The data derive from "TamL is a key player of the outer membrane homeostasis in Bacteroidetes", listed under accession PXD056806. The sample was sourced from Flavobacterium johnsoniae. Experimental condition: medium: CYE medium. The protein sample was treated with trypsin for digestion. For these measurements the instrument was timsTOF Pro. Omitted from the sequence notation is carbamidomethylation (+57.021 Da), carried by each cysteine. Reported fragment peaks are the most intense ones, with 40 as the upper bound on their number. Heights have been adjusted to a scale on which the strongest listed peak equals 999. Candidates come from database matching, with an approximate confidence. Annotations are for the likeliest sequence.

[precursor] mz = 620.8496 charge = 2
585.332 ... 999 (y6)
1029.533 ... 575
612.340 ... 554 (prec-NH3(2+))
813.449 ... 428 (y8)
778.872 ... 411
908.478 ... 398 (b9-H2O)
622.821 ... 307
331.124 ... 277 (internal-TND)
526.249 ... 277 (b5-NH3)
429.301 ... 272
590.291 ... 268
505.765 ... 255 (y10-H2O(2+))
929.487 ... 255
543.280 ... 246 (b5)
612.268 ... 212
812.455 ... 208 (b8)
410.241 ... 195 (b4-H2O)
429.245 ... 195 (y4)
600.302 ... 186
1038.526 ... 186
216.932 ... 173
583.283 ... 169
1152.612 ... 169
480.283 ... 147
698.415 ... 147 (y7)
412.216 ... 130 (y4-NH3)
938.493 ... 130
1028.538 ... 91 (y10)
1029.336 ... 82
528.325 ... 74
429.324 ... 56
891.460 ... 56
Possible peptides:
#1 VLTNDLGVNPAK, 90%
Mods: none; Precursor error: +1.9 ppm; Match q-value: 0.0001; Stretches of unproven order: V1-L2, T3-N4, G7-V8, N9-K12